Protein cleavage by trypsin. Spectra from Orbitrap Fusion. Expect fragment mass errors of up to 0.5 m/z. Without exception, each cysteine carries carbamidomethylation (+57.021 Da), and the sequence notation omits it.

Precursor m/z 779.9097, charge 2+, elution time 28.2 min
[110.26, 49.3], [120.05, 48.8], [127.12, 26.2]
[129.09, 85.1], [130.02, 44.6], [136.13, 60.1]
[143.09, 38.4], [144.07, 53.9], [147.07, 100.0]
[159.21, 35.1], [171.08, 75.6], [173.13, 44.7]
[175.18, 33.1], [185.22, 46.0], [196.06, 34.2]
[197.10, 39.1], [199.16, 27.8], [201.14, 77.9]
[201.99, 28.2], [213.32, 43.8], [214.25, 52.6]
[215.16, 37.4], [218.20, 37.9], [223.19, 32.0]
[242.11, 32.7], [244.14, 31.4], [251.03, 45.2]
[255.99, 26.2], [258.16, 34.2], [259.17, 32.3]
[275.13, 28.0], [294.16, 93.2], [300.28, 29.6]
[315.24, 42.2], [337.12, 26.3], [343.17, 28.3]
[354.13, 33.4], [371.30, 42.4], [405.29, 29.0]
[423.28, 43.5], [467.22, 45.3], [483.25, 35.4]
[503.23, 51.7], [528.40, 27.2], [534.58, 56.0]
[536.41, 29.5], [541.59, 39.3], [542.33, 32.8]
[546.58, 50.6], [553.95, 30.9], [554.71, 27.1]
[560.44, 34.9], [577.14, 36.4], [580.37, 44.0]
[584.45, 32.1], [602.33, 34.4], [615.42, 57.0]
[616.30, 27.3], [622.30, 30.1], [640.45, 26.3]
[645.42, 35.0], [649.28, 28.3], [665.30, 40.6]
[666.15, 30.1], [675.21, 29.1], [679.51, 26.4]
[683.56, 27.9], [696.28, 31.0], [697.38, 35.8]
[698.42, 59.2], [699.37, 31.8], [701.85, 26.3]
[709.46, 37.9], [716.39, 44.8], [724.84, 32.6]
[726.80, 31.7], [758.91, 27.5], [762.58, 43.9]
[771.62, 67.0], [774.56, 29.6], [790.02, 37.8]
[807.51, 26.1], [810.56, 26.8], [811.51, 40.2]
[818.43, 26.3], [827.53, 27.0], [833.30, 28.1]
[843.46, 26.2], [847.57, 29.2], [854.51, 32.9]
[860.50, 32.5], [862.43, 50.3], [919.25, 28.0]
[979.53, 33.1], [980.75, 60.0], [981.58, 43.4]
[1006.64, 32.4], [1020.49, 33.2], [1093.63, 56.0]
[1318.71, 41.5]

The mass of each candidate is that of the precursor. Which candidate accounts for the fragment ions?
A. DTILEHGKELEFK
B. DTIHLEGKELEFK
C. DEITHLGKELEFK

Option B. Compare the matched b and y ions: 7 for A, 11 for B and 6 for C.

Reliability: 0.99
Annotation: y1 = 147.07, y2 = 294.16, y1-H2O = 129.09, y10^2 = 615.42, immonium H = 110.26, immonium F = 120.05, b4 = 467.22, b5 = 580.37, y3 = 423.28, y5 = 665.30, b6 = 709.46, y8 = 979.53, y4 = 536.41, y3-H2O = 405.29, b2-H2O = 199.16